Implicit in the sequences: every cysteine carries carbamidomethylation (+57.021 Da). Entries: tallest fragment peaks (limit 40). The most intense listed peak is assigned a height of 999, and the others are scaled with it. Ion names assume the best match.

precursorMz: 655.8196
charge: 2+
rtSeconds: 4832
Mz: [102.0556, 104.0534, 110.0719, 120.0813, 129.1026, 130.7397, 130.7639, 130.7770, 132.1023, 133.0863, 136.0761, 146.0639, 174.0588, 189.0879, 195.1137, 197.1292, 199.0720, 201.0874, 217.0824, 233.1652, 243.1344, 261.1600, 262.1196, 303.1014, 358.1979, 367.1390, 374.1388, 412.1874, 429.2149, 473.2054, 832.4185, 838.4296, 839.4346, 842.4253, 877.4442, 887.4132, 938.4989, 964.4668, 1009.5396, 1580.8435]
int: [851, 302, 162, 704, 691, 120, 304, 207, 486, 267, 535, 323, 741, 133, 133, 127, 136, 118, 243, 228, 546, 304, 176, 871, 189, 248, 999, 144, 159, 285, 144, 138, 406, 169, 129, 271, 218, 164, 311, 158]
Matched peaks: b3+ (374.14) | b2+ (303.10) | immonium E (102.06) | b1+ (174.06) | immonium F (120.08) | y2-H2O+ (243.13) | y1+ (132.10) | a1+ (146.06) | immonium M (104.05) | b4+ (473.21) | int(SE) (217.08) | int(FN) (262.12) | y7+ (838.43) | int(SE-H2O) (199.07) | int(SE-CO) (189.09) | int(EA) (201.09)
Candidates, best first: {"[Acetyl]-MEAVKTFNSEL": 0.99}
Modifications: acetylation on the N-terminus
Theoretical neutral mass: 1309.6224 Da
Mass error: +1.7 ppm
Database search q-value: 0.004
From protein: SR-related and CTD-associated factor 8 (SCAF8, Q9UPN6)
Taxon: Homo sapiens
Neutral mass: 1309.625 Da
Stretches of unproven order: K5-E10

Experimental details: Sampled organism(s): Homo sapiens. The study profiles MHC class I-presented peptides of human induced pluripotent stem cells to find pluripotency-associated peptides that could serve as shared tumor-specific antigens. Three iPSC lines were analysed either untreated or after interferon gamma treatment to raise MHC-I levels, each in two technical injections. Keep in mind that nobody digested this sample with a protease before measuring it. The instrument was Q Exactive HF.